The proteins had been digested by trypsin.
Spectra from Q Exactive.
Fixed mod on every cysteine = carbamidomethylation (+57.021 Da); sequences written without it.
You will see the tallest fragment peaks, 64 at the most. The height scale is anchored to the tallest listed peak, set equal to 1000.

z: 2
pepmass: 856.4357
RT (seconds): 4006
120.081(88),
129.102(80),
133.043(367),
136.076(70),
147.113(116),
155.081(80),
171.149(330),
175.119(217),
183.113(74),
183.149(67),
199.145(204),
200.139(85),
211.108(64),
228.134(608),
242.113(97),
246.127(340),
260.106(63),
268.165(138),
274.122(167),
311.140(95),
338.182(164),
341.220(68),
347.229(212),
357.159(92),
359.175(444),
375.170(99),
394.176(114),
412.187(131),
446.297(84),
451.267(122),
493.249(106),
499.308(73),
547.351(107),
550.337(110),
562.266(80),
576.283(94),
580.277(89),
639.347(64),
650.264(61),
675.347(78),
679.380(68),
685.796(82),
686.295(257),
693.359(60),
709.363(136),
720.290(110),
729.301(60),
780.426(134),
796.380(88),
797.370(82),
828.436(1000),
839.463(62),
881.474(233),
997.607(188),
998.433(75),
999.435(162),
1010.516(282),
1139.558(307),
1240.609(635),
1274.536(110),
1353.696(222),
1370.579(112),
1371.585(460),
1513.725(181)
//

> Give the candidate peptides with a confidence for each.
VVCLTEETTEVLYR - 99%

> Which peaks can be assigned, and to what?
immonium C(cam) 133.043; immonium Y 136.076; a2 171.149; y1 175.119; b2 199.145; y2 338.182; int. CLT-H2O 357.159; b3 359.175; int. CLT 375.170; y3 451.267; y4 550.337; y5 679.380; y6 780.426; y7 881.474; y8 1010.516; y9 1139.558; y10 1240.609; y11 1353.696; y12 1513.725
Apparently also in the isolation window: INLPGSMSDSNWAYR, 2+, precursor 855.89. Ions: b2 228.134; b3 341.220; y6 796.380; y8 998.433; y12 1370.579